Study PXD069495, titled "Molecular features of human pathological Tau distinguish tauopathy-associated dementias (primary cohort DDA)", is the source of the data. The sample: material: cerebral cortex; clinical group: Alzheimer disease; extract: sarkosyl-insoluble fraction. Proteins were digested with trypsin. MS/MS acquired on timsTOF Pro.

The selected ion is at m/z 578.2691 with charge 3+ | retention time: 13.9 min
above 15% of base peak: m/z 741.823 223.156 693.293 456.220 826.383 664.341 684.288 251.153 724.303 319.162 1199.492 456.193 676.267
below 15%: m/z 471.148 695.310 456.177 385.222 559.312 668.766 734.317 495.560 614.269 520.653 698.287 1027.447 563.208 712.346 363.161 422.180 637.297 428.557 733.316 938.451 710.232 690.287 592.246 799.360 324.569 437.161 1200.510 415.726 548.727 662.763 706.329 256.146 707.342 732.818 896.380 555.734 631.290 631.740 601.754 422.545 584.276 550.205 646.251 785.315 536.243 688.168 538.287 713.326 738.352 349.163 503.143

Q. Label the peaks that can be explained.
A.
741.823 → y13++
223.156 → a2
693.293 → y12++
456.220 → y4
826.383 → y7
684.288 → y12-H2O++
251.153 → b2
319.162 → y3
1199.492 → y11
695.310 → y6-NH3
1027.447 → y9
712.346 → y6
733.316 → y13-NH3++
706.329 → b6
732.818 → y13-H2O++
896.380 → y8-NH3
584.276 → y5
785.315 → b14-NH3++

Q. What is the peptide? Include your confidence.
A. HIPWGDNSNQQHGDK [99%]

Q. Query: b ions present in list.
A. b2 and b6.

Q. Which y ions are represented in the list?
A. y3, y4, y5, y6, y7, y9, y11, y12 and y13.

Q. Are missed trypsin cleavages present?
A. None were missed.

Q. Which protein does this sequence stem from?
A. Guanine nucleotide-binding protein subunit alpha-13 (GNA13, Q14344), residues 107 to 121.